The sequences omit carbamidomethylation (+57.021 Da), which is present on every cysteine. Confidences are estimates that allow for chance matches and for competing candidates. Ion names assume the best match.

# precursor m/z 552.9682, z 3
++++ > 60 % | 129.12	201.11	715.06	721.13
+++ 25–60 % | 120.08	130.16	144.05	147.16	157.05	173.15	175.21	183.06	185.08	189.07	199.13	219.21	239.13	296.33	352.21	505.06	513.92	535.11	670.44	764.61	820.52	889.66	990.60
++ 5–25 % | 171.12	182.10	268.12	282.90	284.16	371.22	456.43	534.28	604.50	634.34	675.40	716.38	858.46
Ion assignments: 129.12 = y1-H2O, 147.16 = y1, 189.07 = a2, 199.13 = b2-H2O, 371.22 = y3-H2O, 513.92 = y9²⁺, 604.50 = y5, 670.44 = y12²⁺, 721.13 = y13²⁺, 889.66 = y8
Peptide: DTTSILHTAIQSNKK
Estimated probability: 99%
Molecular formula: C70H121N21O25
Monoisotopic mass: 1655.8842 Da
Precursor mass error: -0.9 ppm
Neutral mass: 1655.883 Da
Stretches of unproven order: D1-T2, S4-L6, T8-I10, Q11-K14

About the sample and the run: The sample under study is from Buchnera aphidicola str. APS (Acyrthosiphon pisum). The sample: strain: APS (symbiont of Acyrthosiphon pisum); material: Buchnera cells isolated from pea aphids; host: Acyrthosiphon pisum line LSR1, 4th instar. The protease here was trypsin. The mass spectrometer was Orbitrap Fusion. Fragments were measured at unit resolution, so match them within 0.5 m/z.